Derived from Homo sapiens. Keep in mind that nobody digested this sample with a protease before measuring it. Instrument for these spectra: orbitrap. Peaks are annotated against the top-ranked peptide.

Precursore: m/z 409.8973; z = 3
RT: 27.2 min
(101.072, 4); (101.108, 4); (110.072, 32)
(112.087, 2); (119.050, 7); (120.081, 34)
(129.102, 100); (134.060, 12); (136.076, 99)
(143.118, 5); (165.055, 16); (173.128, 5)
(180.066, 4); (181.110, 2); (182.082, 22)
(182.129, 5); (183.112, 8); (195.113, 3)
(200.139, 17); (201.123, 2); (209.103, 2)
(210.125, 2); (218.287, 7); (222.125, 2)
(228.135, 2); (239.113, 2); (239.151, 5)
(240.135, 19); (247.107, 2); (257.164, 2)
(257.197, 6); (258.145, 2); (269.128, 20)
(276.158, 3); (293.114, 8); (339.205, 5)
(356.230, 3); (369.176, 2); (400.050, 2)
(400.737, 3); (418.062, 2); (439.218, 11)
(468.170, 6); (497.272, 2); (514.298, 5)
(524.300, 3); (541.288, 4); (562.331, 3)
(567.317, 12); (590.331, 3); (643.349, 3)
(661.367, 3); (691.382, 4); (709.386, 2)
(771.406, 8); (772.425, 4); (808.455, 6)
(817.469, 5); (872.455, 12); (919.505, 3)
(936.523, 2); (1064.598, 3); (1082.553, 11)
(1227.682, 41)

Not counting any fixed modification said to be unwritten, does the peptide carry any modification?
The answer is no.

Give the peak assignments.
101.072 = imm. Q | 101.108 = a(1) | 120.081 = b(2)-H2O 2+ | 136.076 = imm. Y | 173.128 = internal VT-CO | 182.082 = y(1) | 183.112 = internal VT-H2O | 200.139 = internal QV-CO | 201.123 = internal VT | 228.135 = internal QV | 239.151 = b(2)-H2O | 240.135 = b(2)-NH3 | 257.164 = b(2) | 257.197 = internal KK | 258.145 = internal KE | 293.114 = y(2)-H2O | 339.205 = b(3)-NH3 | 356.230 = b(3) | 439.218 = y(3) | 497.272 = b(5)-NH3 | 514.298 = b(5) | 541.288 = y(9)-H2O 2+ | 567.317 = y(4) | 643.349 = b(6)-H2O | 661.367 = b(6) | 771.406 = y(6) | 772.425 = b(7)-NH3 | 872.455 = y(7) | 1082.553 = y(9)-NH3 | 1227.682 = precursor

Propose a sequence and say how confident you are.
KQVTGFKKEY
Assignment confidence: 0.99

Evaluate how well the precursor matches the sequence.
+3.4 ppm, based on a calculated m/z of 409.8959.